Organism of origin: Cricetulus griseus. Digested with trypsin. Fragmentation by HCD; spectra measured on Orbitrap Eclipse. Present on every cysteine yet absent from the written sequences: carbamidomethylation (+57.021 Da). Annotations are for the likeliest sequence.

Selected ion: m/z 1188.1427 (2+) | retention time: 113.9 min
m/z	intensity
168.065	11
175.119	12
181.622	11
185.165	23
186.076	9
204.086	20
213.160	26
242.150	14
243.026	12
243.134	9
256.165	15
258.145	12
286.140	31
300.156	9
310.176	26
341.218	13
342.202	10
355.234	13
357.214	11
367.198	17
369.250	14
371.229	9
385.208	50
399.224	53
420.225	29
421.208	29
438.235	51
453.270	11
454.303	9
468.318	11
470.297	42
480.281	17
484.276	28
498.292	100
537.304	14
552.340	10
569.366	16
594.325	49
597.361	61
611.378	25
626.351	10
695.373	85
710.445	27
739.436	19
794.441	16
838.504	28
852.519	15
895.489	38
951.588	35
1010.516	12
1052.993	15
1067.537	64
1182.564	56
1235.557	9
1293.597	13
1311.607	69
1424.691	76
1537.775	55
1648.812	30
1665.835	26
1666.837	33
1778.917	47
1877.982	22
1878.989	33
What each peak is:
185.165 → a2+
213.160 → b2+
242.150 → internal-LQ
243.134 → internal-IE
256.165 → internal-GVV
258.145 → internal-VTG
286.140 → internal-EGV
300.156 → internal-IEG
310.176 → y2+
341.218 → internal-VLQ
342.202 → b3+
355.234 → internal-LQL
357.214 → internal-VTGV
369.250 → internal-GVVL
371.229 → a4+
385.208 → internal-EGVV
399.224 → b4+
420.225 → y3-H2O+
421.208 → y3-NH3+
438.235 → y3+
454.303 → internal-VLQL
468.318 → internal-LQLL
470.297 → a5+
480.281 → b5-H2O+
484.276 → internal-QLLE
498.292 → b5+
537.304 → y4+
569.366 → a6+
594.325 → y5+
597.361 → b6+
695.373 → y6+
710.445 → b7+
794.441 → y7+
838.504 → b8+
895.489 → y8+
951.588 → b9+
1010.516 → y9+
1067.537 → y10+
1182.564 → y11+
1293.597 → y12-H2O+
1311.607 → y12+
1424.691 → y13+
1537.775 → y14+
1648.812 → y15-NH3+
1665.835 → y15+
1666.837 → y15+ isotope
1778.917 → y16+
1877.982 → y17+
1878.989 → y17+ isotope
Rank 1: VIEGVVLQLLEDGDTVTGVQYK (0.99)
PTMs: none
Elemental formula: C106H175N25O36
Calculated mass: 2374.2632 Da
Precursor error: +3.2 ppm
Explained intensity: 88%
Cleavages seen: 19 of 21
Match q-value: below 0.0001
Neutral mass: 2374.271 Da